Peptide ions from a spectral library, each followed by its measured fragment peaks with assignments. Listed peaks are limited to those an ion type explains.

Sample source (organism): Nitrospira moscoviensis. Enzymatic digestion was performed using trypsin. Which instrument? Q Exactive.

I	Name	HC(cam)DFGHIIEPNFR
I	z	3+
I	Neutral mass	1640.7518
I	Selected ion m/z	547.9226
|| mz || Relative intensity || ion ||
|| 533.2803 || 100 || y4 ||
|| 775.4056 || 90 || y6 ||
|| 617.2101 || 72 || b5 ||
|| 377.6378 || 67 || b6²⁺ ||
|| 662.3218 || 33 || y5 ||
|| 888.4894 || 30 || y7 ||
|| 754.2697 || 30 || b6 ||
|| 175.1180 || 26 || y1 ||
|| 516.2555 || 24 || y4-NH3 ||
|| 726.2733 || 21 || a6 ||
|| 589.2166 || 17 || a5 ||
|| 298.0954 || 16 || b2 ||
|| 212.1018 || 13 || internal PN ||
|| 120.0807 || 13 || imm(F) ||
|| 413.1210 || 12 || b3 ||
|| 644.3105 || 11 || y5-H2O ||
|| 395.1128 || 10 || b3-H2O ||
|| 167.0913 || 9 || internal GH-CO ||
|| 158.0912 || 7 || y1-NH3 ||
|| 223.1543 || 7 || internal HI-CO ||
|| 434.1829 || 7 || b7²⁺ ||
|| 419.2037 || 7 || y3-NH3 ||
|| 359.1718 || 7 || internal PNF ||
|| 322.1870 || 6 || y2 ||
|| 342.1555 || 6 || internal FGH ||
|| 305.1590 || 6 || y2-NH3 ||
|| 199.1790 || 6 || internal II-CO ||
|| 276.0632 || 6 || internal C(cam)D ||
|| 227.1744 || 5 || internal II ||
|| 736.2587 || 5 || b6-H2O ||
|| 267.1445 || 5 || y4²⁺ ||
|| 599.2007 || 5 || b5-H2O ||
|| 457.1792 || 4 || internal DFGH ||
|| 251.1483 || 4 || internal HI ||
|| 560.1935 || 3 || b4 ||
|| 195.0876 || 3 || internal GH ||
|| 870.4729 || 3 || y7-H2O ||
|| 270.1024 || 3 || a2 ||
|| 243.1337 || 3 || internal IE ||
Estimated probability: 99%

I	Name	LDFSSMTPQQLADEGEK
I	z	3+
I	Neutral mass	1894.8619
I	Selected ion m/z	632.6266
|| mz || Relative intensity || ion ||
|| 226.1165 || 100 || internal PQ ||
|| 648.2821 || 96 || y6 ||
|| 462.2169 || 77 || y4 ||
|| 761.3597 || 68 || y7 ||
|| 229.1163 || 52 || b2 ||
|| 333.1746 || 45 || y3 ||
|| 872.4000 || 44 || y8-NH3 ||
|| 201.1217 || 44 || a2 ||
|| 147.1117 || 40 || y1 ||
|| 354.1765 || 33 || internal PQQ ||
|| 577.2454 || 32 || y5 ||
|| 1000.4476 || 32 || y9-NH3 ||
|| 1114.5323 || 29 || y10 ||
|| 233.0938 || 29 || internal MT ||
|| 889.4200 || 28 || y8 ||
|| 263.1009 || 25 || internal DF ||
|| 199.1070 || 22 || internal TP ||
Estimated probability: 99%

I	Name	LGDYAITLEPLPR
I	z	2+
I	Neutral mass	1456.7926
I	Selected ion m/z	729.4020
|| mz || Relative intensity || ion ||
|| 825.4754 || 100 || y7 ||
|| 482.3048 || 80 || y4 ||
|| 938.5655 || 79 || y8 ||
|| 136.0751 || 71 || imm(Y) ||
|| 286.1375 || 62 || b3 ||
|| 1009.5857 || 47 || y9 ||
|| 724.4238 || 37 || y6 ||
|| 255.1422 || 29 || y2-NH3 ||
|| 336.1168 || 28 || internal GDY ||
|| 235.1057 || 21 || internal YA ||
|| 171.1121 || 20 || b2 ||
|| 520.2410 || 19 || b5 ||
|| 611.3469 || 18 || y5 ||
|| 407.1534 || 16 || internal GDYA ||
Estimated probability: 99%

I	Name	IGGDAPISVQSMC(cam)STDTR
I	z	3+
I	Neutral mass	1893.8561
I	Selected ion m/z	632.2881
|| mz || Relative intensity || ion ||
|| 276.1649 || 100 || y2 ||
|| 739.3080 || 55 || y6 ||
|| 175.1176 || 48 || y1 ||
|| 957.3778 || 43 || y8 ||
|| 171.1119 || 23 || b2 ||
|| 301.1124 || 23 || internal GGDA ||
|| 579.2709 || 21 || y5 ||
|| 870.3461 || 19 || y7 ||
|| 721.3077 || 17 || y6-H2O ||
|| 1068.4021 || 15 || y9-NH3 ||
|| 511.2502 || 14 || b6 ||
|| 143.1166 || 14 || a2 ||
|| 1271.5228 || 14 || y11 ||
|| 386.2023 || 14 || a5 ||
|| 230.0753 || 13 || internal GGD ||
|| 414.1985 || 12 || b5 ||
|| 1085.4401 || 12 || y9 ||
Estimated probability: 99%

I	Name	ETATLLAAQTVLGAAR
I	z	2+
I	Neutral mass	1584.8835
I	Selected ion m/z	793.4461
|| mz || Relative intensity || ion ||
|| 957.5436 || 100 || y10 ||
|| 1070.6270 || 77 || y11 ||
|| 886.5057 || 67 || y9 ||
|| 815.4714 || 28 || y8 ||
|| 687.4118 || 26 || y7 ||
|| 385.1706 || 25 || b4-H2O ||
|| 1183.7096 || 24 || y12 ||
|| 175.1183 || 23 || y1 ||
|| 284.1223 || 20 || b3-H2O ||
|| 213.0856 || 20 || b2-H2O ||
|| 374.2109 || 17 || y4 ||
|| 498.2555 || 16 || b5-H2O ||
|| 487.2997 || 13 || y5 ||
|| 155.0805 || 13 || internal TA-H2O ||
|| 586.3668 || 12 || y6 ||
|| 1284.7583 || 10 || y13 ||
|| 215.1389 || 9 || internal TL ||
|| 173.0911 || 9 || internal TA ||
|| 231.0959 || 8 || b2 ||
|| 197.1272 || 8 || internal TL-H2O ||
|| 868.4965 || 7 || y9-H2O ||
|| 246.1548 || 7 || y2 ||
|| 201.1225 || 7 || internal TV ||
|| 227.1738 || 7 || internal LL ||
|| 798.4512 || 6 || y8-NH3 ||
|| 145.0963 || 6 || internal TA-CO ||
|| 187.1435 || 6 || internal TL-CO ||
|| 682.3776 || 5 || b7-H2O ||
|| 199.1802 || 5 || internal LL-CO ||
Estimated probability: 99%